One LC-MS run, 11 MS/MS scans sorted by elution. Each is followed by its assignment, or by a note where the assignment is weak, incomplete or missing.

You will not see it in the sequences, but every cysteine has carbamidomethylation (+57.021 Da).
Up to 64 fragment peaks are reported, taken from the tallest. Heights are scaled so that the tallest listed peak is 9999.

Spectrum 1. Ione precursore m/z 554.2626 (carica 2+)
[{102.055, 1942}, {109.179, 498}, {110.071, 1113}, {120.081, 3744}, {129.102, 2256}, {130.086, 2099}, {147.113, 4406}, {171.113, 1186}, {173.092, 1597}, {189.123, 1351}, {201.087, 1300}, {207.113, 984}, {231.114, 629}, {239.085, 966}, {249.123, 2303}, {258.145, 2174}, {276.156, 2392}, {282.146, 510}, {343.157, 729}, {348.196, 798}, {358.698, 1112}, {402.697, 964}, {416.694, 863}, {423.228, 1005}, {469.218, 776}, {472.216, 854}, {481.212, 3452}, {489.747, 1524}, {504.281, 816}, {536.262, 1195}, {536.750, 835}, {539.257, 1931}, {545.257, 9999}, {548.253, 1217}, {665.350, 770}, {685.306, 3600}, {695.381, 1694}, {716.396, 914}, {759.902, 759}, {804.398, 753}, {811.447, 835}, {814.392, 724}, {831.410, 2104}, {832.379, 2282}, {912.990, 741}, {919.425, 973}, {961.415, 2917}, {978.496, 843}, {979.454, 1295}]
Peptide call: (+42.01)-SFDRHFEK - near certain
Modifications: acetylation on the N-terminus | Theoretical neutral mass: 1106.5145 Da | Intensity explained: 70% | Protein match: Apolipoprotein B-100 (APOB, P04114) | Precursor neutral mass: 1106.511 Da
Peak labels:
ion	m/z
y1	147.113
y2	276.156
y3	423.228
y5	716.396
y5^2	358.698
y6	831.410
y7	978.496
y7^2	489.747
b4	548.253
b5	685.306
b5^2	343.157
b6	832.379
b6^2	416.694
b7	961.415
b7^2	481.212
y1-H2O	129.102
y1-NH3	130.086
y2-H2O	258.145
y6-NH3	814.392
b7-H2O^2	472.216
a1	102.055
a2	249.123
parent-H2O^2	545.257
H immonium	110.071
F immonium	120.081

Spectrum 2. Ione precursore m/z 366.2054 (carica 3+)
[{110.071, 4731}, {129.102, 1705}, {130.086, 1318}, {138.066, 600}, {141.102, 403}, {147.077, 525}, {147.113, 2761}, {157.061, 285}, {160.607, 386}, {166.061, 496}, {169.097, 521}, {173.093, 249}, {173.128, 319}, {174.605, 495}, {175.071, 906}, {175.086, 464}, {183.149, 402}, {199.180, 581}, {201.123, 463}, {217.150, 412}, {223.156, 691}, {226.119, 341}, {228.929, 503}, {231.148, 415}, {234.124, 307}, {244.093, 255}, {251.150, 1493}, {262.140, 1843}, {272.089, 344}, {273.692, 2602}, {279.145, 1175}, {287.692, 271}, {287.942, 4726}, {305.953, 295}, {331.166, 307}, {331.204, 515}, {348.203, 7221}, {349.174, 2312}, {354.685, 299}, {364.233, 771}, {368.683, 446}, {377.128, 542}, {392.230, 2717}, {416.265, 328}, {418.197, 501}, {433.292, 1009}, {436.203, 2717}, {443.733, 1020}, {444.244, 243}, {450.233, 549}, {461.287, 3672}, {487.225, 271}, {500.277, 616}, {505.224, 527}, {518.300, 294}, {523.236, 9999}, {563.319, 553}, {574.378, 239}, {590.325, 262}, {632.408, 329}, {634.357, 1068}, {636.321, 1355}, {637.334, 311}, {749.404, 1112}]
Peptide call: PLHLISSSDK - near certain
Modifications: none | Theoretical neutral mass: 1095.5924 Da | Intensity explained: 70% | Protein match: Intermembrane lipid transfer protein VPS13C (VPS13C, Q709C8) | Precursor neutral mass: 1095.594 Da
Peak labels:
ion	m/z
y1	147.113
y2	262.140
y3	349.174
y4	436.203
y5	523.236
y6	636.321
y7	749.404
y8^2	443.733
y9^2	500.277
b3	348.203
b3^2	174.605
b4	461.287
b4^2	231.148
b5^2	287.692
b6^2	331.204
y1-H2O	129.102
y1-NH3	130.086
y4-H2O	418.197
y5-H2O	505.224
a2	183.149
a4	433.292
int SS-CO	147.077
int SS-H2O	157.061
int IS-CO	173.128
int SS	175.071
int IS	201.123
int LH-CO	223.156
int LH	251.150
int LHL	364.233
int SSSD	377.128
H immonium	110.071

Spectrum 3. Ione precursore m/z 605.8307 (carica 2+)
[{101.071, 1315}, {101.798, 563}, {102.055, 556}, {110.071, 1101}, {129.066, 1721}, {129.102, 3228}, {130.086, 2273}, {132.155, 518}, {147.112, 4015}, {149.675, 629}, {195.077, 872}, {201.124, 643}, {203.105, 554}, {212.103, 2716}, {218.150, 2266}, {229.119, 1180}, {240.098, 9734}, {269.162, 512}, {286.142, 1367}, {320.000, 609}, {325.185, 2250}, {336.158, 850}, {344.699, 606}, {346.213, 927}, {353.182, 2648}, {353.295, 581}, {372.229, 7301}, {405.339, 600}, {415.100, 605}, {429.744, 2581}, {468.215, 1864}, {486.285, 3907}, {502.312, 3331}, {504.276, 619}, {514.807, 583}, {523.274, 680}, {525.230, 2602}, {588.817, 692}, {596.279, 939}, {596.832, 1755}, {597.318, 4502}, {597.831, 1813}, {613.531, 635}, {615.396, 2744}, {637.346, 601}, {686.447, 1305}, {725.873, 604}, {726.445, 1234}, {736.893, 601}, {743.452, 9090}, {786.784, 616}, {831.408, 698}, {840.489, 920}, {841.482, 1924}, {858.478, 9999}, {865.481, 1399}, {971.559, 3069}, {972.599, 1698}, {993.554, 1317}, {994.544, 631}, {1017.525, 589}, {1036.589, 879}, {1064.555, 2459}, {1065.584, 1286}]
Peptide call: (-17.03)-QQLDGALRQAK - near certain
Modifications: cyclisation to pyroglutamate on the N-terminus | Theoretical neutral mass: 1209.6466 Da | Intensity explained: 75% | Protein match: Dystonin (DST, Q03001) | Precursor neutral mass: 1209.647 Da
Peak labels:
ion	m/z
y1	147.112
y2	218.150
y3	346.213
y4	502.312
y5	615.396
y7	743.452
y7^2	372.229
y8	858.478
y8^2	429.744
y9	971.559
y9^2	486.285
b2	240.098
b3	353.182
b4	468.215
b5	525.230
b10	1064.555
y1-H2O	129.102
y1-NH3	130.086
y2-NH3	201.124
b3-NH3	336.158
a2	212.103
a3	325.185
parent-H2O^2	596.832
parent-NH3^2	597.318
int GA	129.066
int LD	229.119
int LDG	286.142
Q immonium	101.071

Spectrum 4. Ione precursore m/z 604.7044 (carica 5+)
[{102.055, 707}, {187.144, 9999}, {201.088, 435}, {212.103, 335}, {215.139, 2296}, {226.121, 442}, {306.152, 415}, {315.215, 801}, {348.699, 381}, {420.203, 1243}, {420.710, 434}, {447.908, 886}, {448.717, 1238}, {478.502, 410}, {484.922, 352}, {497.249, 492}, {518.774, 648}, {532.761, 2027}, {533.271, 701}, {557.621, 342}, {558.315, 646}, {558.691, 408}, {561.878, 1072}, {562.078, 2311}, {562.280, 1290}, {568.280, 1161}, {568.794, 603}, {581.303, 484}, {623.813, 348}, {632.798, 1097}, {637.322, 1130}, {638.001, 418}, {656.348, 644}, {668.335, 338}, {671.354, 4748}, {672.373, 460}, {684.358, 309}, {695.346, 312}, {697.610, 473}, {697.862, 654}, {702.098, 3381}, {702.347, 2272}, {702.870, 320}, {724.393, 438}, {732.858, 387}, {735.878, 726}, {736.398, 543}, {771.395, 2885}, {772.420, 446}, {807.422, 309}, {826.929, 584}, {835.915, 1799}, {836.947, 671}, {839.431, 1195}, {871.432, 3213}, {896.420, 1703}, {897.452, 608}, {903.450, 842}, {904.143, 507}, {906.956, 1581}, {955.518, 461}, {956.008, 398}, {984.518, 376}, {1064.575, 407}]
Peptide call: TLPNGRDALDGPAAEAEPEHSFDGLRRK - very likely
Modifications: none | Theoretical neutral mass: 3018.4908 Da | Intensity explained: 56% | Protein match: Plectin (PLEC, Q15149) | Precursor neutral mass: 3018.486 Da
Peak labels:
ion	m/z
y5^2	315.215
y9^2	558.315
y11^2	671.354
y11^3	447.908
y12^2	735.878
y13^2	771.395
y14^2	835.915
y14^3	557.621
y15^2	871.432
y15^3	581.303
y16^2	906.956
y17^3	637.322
y25^3	903.450
y26^5	561.878
b2	215.139
b8-H2O	807.422
a2	187.144
int AE	201.088
int PN	212.103
int GPA	226.121
E immonium	102.055
y26^5+i	562.078
y26^5+2i	562.280

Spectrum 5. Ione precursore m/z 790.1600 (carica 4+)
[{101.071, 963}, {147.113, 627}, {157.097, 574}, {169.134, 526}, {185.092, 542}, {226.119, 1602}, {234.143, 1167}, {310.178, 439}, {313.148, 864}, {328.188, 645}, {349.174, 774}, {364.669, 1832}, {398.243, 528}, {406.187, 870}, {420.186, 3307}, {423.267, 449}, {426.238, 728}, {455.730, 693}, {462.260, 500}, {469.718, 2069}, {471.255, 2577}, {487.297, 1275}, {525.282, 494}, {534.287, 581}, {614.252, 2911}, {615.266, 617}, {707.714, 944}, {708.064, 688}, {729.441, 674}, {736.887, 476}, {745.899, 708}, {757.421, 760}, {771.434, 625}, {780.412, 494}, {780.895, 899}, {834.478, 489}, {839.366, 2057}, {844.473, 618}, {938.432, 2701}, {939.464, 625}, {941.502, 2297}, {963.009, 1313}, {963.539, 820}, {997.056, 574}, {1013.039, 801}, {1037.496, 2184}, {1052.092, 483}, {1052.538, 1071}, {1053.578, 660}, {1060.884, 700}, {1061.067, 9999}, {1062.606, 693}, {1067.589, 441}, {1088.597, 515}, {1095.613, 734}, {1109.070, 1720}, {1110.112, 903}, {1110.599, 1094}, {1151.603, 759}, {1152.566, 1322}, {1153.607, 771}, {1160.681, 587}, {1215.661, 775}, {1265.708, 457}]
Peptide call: (+42.01)-DRDGQPQVVPVAADQREVTIPDLEPSRK - very likely
Modifications: acetylation on the N-terminus | Theoretical neutral mass: 3156.6164 Da | Intensity explained: 59% | Protein match: Tenascin-X (TNXB, P22105) | Precursor neutral mass: 3156.611 Da
Peak labels:
ion	m/z
y1	147.113
y4	487.297
y8	941.502
y8^2	471.255
y17^2	963.009
y19^2	1061.067
y19^3	707.714
y20^2	1110.599
b5	614.252
b7	839.366
b7^2	420.186
b8	938.432
b8^2	469.718
b9	1037.496
b19^2	1052.538
b20^2	1109.070
y22-NH3^2	1215.661
int PS-CO	157.097
int PS	185.092
int QP	226.119
Q immonium	101.071

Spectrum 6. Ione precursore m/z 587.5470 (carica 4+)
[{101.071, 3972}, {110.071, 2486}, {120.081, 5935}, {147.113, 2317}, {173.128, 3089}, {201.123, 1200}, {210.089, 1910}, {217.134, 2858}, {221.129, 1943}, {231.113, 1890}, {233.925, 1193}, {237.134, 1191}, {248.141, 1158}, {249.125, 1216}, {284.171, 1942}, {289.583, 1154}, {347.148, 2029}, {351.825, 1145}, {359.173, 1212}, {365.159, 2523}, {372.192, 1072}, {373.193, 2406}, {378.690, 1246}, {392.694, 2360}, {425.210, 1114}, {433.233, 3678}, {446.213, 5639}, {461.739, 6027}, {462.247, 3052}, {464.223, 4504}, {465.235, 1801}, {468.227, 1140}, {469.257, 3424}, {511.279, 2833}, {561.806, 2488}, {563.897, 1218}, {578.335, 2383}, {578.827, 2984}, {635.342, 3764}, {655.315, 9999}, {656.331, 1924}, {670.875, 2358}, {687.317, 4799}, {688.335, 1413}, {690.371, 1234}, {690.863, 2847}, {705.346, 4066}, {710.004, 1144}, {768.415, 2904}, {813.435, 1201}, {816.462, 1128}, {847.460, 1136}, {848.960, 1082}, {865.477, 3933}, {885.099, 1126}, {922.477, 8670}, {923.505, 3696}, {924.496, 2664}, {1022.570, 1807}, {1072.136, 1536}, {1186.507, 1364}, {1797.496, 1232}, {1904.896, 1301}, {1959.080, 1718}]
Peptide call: (+43.01)-GQHVPGSPFQFTVGPLGEGGAHK - very likely
Modifications: carbamylation on the N-terminus | Theoretical neutral mass: 2346.1505 Da | Intensity explained: 45% | Precursor neutral mass: 2346.159 Da
Peak labels:
ion	m/z
y1	147.113
y2	284.171
y5	469.257
y7	655.315
y8	768.415
y9^2	433.233
y10	922.477
y10^2	461.739
y11^2	511.279
y12^2	561.806
y13^2	635.342
y9-H2O	847.460
y14-H2O^2	690.371
y14-NH3^2	690.863
b7-H2O	688.335
int PFQ	373.193
int QHVP	462.247
Q immonium	101.071
H immonium	110.071
F immonium	120.081

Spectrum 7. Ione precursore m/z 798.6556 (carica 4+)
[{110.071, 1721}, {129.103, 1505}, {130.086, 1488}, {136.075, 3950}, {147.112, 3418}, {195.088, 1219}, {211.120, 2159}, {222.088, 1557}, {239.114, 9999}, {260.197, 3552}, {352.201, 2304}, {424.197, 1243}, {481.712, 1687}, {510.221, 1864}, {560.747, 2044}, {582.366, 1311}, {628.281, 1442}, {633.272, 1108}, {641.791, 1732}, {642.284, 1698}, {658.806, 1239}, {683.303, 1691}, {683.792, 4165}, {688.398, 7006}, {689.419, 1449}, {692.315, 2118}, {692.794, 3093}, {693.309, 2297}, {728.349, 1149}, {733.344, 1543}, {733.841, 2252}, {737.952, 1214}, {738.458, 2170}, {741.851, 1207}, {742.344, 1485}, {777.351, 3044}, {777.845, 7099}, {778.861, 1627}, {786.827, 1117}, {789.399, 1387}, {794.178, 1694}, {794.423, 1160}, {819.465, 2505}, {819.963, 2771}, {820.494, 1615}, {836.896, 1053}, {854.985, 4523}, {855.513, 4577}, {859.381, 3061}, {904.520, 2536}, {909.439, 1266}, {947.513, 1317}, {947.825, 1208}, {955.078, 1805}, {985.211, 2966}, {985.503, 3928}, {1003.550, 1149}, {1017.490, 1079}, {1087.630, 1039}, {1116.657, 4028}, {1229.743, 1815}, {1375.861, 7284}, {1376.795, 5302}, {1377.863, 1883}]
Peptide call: THIQDN(+0.98)HDGTYTVAYVPDVTGRYTILIK - toss-up or THIQ(+0.98)DNHDGTYTVAYVPDVTGRYTILIK - long shot
Protein match: Filamin-A (FLNA, P21333) | Precursor neutral mass: 3190.593 Da
Peak labels for the leading candidate:
ion	m/z
y1	147.112
y2	260.197
y10^2	582.366
y12^2	688.398
y14^2	819.465
y15^2	854.985
y16^2	904.520
b2	239.114
b3	352.201
b7^2	424.197
b9^2	510.221
b10^2	560.747
b12^2	692.794
b14^2	777.845
b15^2	859.381
y1-H2O	129.103
y1-NH3	130.086
b11-H2O^2	633.272
b12-H2O^2	683.792
a2	211.120
H immonium	110.071
Y immonium	136.075
y14^2+i	819.963

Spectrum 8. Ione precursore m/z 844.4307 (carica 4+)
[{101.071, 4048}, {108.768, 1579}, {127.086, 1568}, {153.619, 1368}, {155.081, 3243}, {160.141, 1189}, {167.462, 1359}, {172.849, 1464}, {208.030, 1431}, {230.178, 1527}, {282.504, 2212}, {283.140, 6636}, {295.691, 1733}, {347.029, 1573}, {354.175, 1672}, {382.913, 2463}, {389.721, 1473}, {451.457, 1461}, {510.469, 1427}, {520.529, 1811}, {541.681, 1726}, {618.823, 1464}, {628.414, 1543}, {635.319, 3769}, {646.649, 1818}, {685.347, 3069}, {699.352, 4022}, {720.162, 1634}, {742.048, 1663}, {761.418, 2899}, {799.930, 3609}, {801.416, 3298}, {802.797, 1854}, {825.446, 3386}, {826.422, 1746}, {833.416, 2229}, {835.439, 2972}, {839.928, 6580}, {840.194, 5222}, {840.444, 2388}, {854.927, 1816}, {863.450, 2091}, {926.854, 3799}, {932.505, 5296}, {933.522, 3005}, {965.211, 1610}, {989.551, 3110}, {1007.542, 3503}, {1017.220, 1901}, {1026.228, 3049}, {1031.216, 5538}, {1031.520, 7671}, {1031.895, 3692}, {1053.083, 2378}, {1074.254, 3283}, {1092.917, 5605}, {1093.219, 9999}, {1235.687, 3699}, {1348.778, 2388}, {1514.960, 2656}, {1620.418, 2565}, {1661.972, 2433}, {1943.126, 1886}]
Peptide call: PGQAEDSRVLSEQLSQQTALFAEIERNQTK via the M+1 peak - toss-up
Precursor neutral mass: 3373.694 Da (M+1 peak)
Peak labels:
ion	m/z
b2	155.081
b3	283.140
b4	354.175
b12^2	635.319
b16-NH3^2	854.927
a2	127.086
parent-NH3^4	839.928
Q immonium	101.071

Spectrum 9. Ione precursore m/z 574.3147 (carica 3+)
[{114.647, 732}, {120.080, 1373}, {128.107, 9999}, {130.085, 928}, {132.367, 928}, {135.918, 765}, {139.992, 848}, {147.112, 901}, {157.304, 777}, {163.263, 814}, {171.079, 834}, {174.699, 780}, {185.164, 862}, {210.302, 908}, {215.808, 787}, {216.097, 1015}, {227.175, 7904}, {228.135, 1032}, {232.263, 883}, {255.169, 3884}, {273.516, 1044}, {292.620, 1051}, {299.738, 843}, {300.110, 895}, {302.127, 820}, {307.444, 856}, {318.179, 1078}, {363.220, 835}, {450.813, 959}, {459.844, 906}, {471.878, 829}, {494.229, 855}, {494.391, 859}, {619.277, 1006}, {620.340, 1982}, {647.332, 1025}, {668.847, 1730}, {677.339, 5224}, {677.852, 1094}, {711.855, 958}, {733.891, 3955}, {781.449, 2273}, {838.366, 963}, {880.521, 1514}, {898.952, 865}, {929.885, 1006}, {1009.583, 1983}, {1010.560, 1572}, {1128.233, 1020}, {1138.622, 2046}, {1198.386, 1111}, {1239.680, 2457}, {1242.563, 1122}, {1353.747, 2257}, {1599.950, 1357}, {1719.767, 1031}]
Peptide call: (+42.01)-LVINTEEVFRPYAK - very likely
Modifications: acetylation on the N-terminus | Theoretical neutral mass: 1719.9196 Da | Intensity explained: 45% | Protein match: DNA-dependent protein kinase catalytic subunit (PRKDC, P78527) | Precursor neutral mass: 1719.922 Da
Peak labels:
ion	m/z
y1	147.112
y6	781.449
y7	880.521
y11^2	677.339
y12^2	733.891
b2	255.169
y1-NH3	130.085
a1	128.107
a2	227.175
int NT	216.097
int IN	228.135
F immonium	120.080

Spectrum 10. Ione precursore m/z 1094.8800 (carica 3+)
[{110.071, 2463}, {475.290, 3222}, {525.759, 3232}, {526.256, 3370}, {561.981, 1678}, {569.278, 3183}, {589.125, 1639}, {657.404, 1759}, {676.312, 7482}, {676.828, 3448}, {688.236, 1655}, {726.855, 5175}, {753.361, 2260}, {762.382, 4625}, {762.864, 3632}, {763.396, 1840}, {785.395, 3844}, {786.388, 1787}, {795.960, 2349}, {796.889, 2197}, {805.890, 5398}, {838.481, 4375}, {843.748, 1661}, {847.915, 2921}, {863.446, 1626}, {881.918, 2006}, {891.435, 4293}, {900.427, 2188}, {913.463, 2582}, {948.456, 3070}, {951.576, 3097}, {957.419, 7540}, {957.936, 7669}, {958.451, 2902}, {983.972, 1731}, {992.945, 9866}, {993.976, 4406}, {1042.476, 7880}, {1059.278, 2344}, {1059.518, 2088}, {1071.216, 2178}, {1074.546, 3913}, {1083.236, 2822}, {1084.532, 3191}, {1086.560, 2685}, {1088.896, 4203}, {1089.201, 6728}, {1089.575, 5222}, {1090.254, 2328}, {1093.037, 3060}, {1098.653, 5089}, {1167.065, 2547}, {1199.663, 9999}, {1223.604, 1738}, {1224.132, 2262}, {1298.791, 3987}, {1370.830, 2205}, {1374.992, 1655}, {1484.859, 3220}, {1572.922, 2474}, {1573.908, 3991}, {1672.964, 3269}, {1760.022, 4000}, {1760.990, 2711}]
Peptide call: (+42.01)-SRQELEQHSVDTASTSDAVTFITYVQSLK - very likely
Modifications: acetylation on the N-terminus | Theoretical neutral mass: 3281.6052 Da | Intensity explained: 34% | Protein match: Cytoplasmic dynein 1 heavy chain 1 (DYNC1H1, Q14204) | Precursor neutral mass: 3281.618 Da
Peak labels:
ion	m/z
y4	475.290
y7	838.481
y10	1199.663
b8^2	525.759
b9^2	569.278
b11^2	676.312
b14^2	805.890
b17^2	957.419
b18^2	992.945
b19^2	1042.476
b13-H2O^2	753.361
parent-NH3^3	1089.201
H immonium	110.071
b8^2+i	526.256

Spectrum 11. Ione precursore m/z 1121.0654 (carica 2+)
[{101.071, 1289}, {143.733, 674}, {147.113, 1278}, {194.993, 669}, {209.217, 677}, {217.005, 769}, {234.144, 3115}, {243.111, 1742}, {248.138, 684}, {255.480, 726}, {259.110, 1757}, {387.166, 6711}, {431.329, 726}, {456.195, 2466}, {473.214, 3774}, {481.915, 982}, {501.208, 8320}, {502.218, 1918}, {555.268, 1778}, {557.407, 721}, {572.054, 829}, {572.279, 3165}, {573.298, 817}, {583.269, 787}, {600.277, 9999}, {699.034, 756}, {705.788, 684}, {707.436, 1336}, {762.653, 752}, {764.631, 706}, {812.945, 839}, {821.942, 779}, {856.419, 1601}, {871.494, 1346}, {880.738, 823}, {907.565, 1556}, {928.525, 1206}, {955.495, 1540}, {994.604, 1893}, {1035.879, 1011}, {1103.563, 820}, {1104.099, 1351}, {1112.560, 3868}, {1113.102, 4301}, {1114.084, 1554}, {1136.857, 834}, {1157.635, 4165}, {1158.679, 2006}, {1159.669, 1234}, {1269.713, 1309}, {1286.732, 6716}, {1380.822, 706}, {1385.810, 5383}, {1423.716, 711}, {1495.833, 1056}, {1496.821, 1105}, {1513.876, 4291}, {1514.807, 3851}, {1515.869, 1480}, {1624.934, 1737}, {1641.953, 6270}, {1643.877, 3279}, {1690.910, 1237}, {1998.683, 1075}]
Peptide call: (-17.03)-QFQNVQQVEYSSIRGFLSK - very likely
Modifications: cyclisation to pyroglutamate on the N-terminus | Theoretical neutral mass: 2240.1226 Da | Intensity explained: 36% | Protein match: E3 ubiquitin-protein ligase RNF213 (RNF213, Q63HN8) | Precursor neutral mass: 2240.116 Da
Peak labels:
ion	m/z
y1	147.113
y2	234.144
y10	1157.635
b2	259.110
b3	387.166
b4	501.208
b5	600.277
a4	473.214
a5	572.279
parent-NH3^2	1112.560
Q immonium	101.071

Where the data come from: Sample origin: Homo sapiens. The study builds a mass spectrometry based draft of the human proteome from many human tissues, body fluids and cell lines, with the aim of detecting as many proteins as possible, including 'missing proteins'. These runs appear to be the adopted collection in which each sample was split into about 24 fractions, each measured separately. Proteolysis: trypsin. Fragmentation: HCD.